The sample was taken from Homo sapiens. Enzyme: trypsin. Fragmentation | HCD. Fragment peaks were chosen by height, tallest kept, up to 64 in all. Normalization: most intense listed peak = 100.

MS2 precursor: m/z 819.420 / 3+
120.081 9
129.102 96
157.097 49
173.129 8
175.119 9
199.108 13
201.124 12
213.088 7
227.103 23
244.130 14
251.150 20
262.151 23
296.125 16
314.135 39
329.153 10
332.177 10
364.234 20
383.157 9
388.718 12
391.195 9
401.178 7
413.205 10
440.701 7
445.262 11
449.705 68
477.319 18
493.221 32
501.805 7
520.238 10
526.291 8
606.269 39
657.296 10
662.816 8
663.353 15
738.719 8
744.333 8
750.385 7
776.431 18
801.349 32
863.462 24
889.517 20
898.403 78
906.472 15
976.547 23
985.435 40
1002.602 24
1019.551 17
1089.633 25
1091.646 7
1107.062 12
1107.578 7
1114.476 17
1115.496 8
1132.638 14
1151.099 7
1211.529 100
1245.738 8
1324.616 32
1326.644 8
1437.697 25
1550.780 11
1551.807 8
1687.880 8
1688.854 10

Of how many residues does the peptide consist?
Peptide length = 22 residues.

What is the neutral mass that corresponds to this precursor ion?
Neutral mass = 3 × (m/z − 1.00728) = 2455.238 Da.

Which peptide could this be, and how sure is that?
  (carb)-ISPDTVLHLILPESPGSHEESR - 99%

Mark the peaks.
175.119	y1
262.151	y2
391.195	y3
520.238	y4
657.296	y5
329.153	y5^2
744.333	y6
801.349	y7
401.178	y7^2
898.403	y8
449.705	y8^2
985.435	y9
493.221	y9^2
1114.476	y10
1211.529	y11
606.269	y11^2
1324.616	y12
662.816	y12^2
1437.697	y13
1550.780	y14
1107.062	y20^2
157.097	b1
244.130	b2
906.472	b8
1019.551	b9
1132.638	b10
440.701	y8-H2O^2
129.102	a1
173.129	TV-CO internal
199.108	PE-CO internal
201.124	TV internal
213.088	PD internal
227.103	PE internal
251.150	LH internal
296.125	PDT-H2O internal
314.135	PDT internal
364.234	LHL internal
413.205	PDTV internal
477.319	LHLI internal
526.291	PDTVL internal

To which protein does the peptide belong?
E3 ubiquitin-protein ligase RNF213 (RNF213, Q63HN8), residues 1557 to 1578.